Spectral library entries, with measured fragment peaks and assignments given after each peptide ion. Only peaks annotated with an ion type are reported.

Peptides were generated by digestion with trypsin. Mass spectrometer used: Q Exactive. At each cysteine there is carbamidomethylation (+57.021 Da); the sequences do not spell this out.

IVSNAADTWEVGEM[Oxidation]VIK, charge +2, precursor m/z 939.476
147.112  23 [y1]
185.164  63 [a2]
202.081  10 [internal-SN]
213.158  62 [b2]
273.118  32 [internal-SNA]
692.360  54 [y6]
791.428  9 [y7]
920.474  50 [y8]
1106.549  41 [y9]
1207.599  22 [y10]
1258.619  20 [y11-CH4SO]
1322.629  100 [y11]
1393.669  56 [y12]
Certainty: probable, 90%

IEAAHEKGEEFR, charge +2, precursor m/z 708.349
175.118  61 [y1]
215.138  25 [a2]
243.132  30 [b2]
314.170  19 [b3]
322.186  100 [y2]
516.248  80 [y8++]
551.765  26 [y9++]
587.284  78 [y10++]
637.292  51 [y5]
651.307  20 [b6]
765.385  77 [y6]
894.427  77 [y7]
1031.486  42 [y8]
1094.512  7 [b10]
1173.561  16 [y10]
Certainty: secure, 99%